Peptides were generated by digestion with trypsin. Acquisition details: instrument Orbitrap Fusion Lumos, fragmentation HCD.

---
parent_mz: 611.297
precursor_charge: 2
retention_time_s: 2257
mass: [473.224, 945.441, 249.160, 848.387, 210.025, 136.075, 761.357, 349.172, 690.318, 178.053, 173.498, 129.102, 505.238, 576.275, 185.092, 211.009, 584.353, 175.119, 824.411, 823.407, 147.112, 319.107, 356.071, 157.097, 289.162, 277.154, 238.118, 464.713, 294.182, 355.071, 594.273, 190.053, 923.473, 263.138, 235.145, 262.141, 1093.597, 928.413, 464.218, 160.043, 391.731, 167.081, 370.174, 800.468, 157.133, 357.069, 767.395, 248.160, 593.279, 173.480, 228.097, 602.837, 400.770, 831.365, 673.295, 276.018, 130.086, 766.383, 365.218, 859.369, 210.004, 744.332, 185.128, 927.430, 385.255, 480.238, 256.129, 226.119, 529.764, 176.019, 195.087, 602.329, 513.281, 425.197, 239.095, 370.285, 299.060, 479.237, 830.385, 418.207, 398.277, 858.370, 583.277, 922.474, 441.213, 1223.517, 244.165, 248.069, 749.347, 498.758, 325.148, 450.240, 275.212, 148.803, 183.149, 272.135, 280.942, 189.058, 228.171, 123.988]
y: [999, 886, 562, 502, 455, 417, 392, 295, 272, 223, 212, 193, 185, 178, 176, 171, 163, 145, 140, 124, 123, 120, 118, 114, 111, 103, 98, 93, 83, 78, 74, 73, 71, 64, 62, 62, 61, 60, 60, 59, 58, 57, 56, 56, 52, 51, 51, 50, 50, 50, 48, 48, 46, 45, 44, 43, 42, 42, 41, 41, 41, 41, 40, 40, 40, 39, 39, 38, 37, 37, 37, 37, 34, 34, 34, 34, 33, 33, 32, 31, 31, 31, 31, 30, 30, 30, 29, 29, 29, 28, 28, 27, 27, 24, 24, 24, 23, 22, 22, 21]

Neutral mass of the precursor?
1220.579 Da, calculated as (m/z − 1.00728) × 2.

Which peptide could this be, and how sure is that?
YLPSANASENR (confident)

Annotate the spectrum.
imm. Y = 136.075 | internal-PS-CO = 157.097 | internal-PS-H2O = 167.081 | y1+ = 175.119 | internal-PS = 185.092 | internal-PSA-H2O = 238.118 | a2+ = 249.160 | internal-PSA = 256.129 | y2-NH3+ = 272.135 | b2+ = 277.154 | y2+ = 289.162 | internal-PSAN = 370.174 | y3+ = 418.207 | internal-PSANA = 441.213 | y9-H2O++ = 464.218 | y9-NH3++ = 464.713 | y9++ = 473.224 | y4+ = 505.238 | y10++ = 529.764 | y5+ = 576.275 | y6-NH3+ = 673.295 | y6+ = 690.318 | y7-NH3+ = 744.332 | y7+ = 761.357 | y8-H2O+ = 830.385 | y8-NH3+ = 831.365 | y8+ = 848.387 | y9-H2O+ = 927.430 | y9-NH3+ = 928.413 | y9+ = 945.441
Likely interfering peptide: KGLVGPELHDR (2+), giving b4+ = 398.277 | y6+ = 766.383 | y7+ = 823.407 | y8+ = 922.474